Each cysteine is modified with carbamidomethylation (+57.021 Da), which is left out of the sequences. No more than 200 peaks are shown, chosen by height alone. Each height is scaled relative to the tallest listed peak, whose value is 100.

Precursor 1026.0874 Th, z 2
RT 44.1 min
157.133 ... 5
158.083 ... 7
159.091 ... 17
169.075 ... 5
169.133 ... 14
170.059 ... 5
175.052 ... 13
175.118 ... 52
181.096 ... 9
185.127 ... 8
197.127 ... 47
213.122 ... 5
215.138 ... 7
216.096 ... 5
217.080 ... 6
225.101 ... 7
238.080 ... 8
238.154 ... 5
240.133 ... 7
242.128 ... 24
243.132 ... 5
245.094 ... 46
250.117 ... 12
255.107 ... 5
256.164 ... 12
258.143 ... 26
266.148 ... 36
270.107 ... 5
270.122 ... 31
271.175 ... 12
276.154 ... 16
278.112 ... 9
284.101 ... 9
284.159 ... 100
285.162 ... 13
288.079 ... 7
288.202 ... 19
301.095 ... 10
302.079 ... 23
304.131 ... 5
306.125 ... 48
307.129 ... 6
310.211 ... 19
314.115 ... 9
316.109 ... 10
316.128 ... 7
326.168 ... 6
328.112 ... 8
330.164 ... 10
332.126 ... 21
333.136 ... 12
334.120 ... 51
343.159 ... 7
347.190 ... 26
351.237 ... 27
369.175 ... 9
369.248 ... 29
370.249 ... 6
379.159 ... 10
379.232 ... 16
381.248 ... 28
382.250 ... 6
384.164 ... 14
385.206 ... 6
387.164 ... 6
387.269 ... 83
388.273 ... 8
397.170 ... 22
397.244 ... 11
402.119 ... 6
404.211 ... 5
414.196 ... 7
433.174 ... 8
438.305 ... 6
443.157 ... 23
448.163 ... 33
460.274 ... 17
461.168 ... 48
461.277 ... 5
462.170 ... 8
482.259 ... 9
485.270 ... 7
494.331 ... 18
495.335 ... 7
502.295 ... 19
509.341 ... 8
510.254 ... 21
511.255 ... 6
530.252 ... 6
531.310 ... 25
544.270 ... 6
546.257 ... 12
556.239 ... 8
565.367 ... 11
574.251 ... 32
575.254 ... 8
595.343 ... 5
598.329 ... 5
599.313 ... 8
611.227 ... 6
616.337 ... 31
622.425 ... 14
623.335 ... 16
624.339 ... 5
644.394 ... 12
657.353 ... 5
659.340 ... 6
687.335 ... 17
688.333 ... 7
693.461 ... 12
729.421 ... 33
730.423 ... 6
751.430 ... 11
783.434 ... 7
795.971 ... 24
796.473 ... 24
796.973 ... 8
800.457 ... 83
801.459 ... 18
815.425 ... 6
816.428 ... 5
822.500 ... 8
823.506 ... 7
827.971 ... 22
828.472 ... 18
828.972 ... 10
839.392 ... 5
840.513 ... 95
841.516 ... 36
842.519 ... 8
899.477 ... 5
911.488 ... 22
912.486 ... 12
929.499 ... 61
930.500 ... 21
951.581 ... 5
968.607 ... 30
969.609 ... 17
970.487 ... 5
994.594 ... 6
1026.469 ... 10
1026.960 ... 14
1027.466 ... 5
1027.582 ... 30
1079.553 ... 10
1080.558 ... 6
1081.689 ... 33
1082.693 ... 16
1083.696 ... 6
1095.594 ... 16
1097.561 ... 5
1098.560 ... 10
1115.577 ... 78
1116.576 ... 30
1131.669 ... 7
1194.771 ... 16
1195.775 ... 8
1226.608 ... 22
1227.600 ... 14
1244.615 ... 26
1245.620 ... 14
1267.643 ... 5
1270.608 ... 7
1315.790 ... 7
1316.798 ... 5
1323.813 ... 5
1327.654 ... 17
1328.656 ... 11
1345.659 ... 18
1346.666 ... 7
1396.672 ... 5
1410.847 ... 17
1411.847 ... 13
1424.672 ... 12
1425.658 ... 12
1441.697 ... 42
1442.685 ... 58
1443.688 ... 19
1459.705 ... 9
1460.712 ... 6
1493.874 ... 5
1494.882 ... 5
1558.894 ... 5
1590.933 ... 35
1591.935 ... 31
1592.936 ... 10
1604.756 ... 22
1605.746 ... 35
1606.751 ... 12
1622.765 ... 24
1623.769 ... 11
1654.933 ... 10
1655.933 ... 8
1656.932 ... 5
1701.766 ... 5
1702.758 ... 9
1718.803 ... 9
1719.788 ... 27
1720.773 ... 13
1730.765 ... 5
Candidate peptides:
1. [Delta:H(2)C(2)]-LGSLPM[Oxidation]SEILKPVIALAEK (prob. 90%)
Intensity explained: 37%
Cleavages seen: 14 of 18
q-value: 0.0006
Protein: Glutathione hydrolase proenzyme (Fjoh_4506, A5FBB1)
Taxon: Flavobacterium johnsoniae
Order not shown by the fragments: L1-G2, P5-M6, P12-V13, E18-K19
What each peak is:
m/z 284.159: b3
m/z 840.513: y8
m/z 461.168: internal PM[Oxidation]SE
m/z 197.127: b2
m/z 841.516: y8 isotope
m/z 266.148: b3-18
m/z 1590.933: y15-64
m/z 1081.689: y10
m/z 574.251: internal PM[Oxidation]SEI
m/z 1591.935: y15-64 isotope
m/z 968.607: y9
m/z 369.248: a4
m/z 381.248: internal PVIA
m/z 347.190: y3
m/z 258.143: y2-18
m/z 531.310: y5
m/z 795.971: y15-64^2+
m/z 796.473: y15-64^2+ isotope
m/z 827.971: y15^2+
m/z 332.126: internal PM[Oxidation]S
m/z 310.211: internal PVI
m/z 828.472: y15^2+ isotope
m/z 494.331: internal PVIAL
m/z 687.335: internal PM[Oxidation]SEIL
m/z 1410.847: y13
m/z 460.274: y4
m/z 969.609: y9 isotope
m/z 1082.693: y10 isotope
m/z 1194.771: y11
m/z 276.154: y2
m/z 379.232: b4-18
m/z 169.133: a2
m/z 285.162: b3 isotope
m/z 1411.847: y13 isotope
m/z 644.394: y6
m/z 256.164: a3
m/z 397.244: b4
m/z 565.367: internal PVIALA
m/z 1592.936: y15-64 2nd isotope
m/z 828.972: y15^2+ 2nd isotope
m/z 330.164: y3-17
m/z 1654.933: y15
m/z 314.115: internal PM[Oxidation]S-18
m/z 1655.933: y15 isotope
m/z 462.170: internal PM[Oxidation]SE isotope
m/z 1195.775: y11 isotope
m/z 842.519: y8 2nd isotope
m/z 822.500: y8-18
m/z 796.973: y15-64^2+ 2nd isotope
m/z 575.254: internal PM[Oxidation]SEI isotope
m/z 688.333: internal PM[Oxidation]SEIL isotope
m/z 495.335: internal PVIAL isotope
m/z 823.506: y8-18 isotope
m/z 1083.696: y10 2nd isotope
m/z 370.249: a4 isotope
m/z 382.250: internal PVIA isotope
m/z 438.305: internal LKPV
m/z 385.206: internal ALAE
m/z 1323.813: y12
m/z 1656.932: y15 2nd isotope
m/z 839.392: b8-18
m/z 951.581: y9-17
m/z 461.277: y4 isotope
m/z 970.487: b9

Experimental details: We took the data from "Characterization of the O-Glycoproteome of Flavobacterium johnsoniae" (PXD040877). The sample was sourced from Flavobacterium johnsoniae UW101. Recorded for this sample: strain: UW101; material: soluble fraction; extract: SDS-PAGE gel bands, trypsin digest. Digestion: trypsin. The instrument in this experiment was Orbitrap Fusion Lumos.